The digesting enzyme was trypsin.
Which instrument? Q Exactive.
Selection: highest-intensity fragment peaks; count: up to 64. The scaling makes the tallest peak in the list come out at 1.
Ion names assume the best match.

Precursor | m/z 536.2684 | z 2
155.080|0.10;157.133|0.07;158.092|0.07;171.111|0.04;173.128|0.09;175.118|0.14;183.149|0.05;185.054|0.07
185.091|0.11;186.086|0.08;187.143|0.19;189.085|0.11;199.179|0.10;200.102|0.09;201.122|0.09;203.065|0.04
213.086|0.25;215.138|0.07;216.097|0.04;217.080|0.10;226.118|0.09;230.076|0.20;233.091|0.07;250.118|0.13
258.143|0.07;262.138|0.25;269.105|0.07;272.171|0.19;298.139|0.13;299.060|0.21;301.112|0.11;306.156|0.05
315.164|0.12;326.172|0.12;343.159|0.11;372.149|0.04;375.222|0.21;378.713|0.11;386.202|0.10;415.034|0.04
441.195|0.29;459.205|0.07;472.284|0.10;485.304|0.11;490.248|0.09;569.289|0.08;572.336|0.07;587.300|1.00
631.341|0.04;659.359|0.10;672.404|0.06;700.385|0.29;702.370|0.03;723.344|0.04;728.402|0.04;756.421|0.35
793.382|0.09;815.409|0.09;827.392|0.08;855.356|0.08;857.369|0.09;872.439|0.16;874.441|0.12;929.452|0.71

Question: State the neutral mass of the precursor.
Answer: 1070.522 Da; that is (m/z − 1.00728) times 2.

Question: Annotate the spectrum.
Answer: y5 (587.300) | y9 (929.452) | y6 (700.385) | int DLPD (441.195) | y2 (262.138) | y3 (375.222) | int GGD (230.076) | y8 (872.439) | int DLP (326.172) | int GGDL (343.159) | int AGGD (301.112) | y7 (815.409) | y4 (490.248) | b3 (200.102) | y5-H2O (569.289) | int AGG (186.086) | b5 (372.149)

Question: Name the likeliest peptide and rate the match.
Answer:
1. AAGGDLPDIDK - 99%

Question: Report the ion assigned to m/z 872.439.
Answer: That peak, m/z 872.439, is y8: the last 8 residues (GDLPDIDK), charge 1+.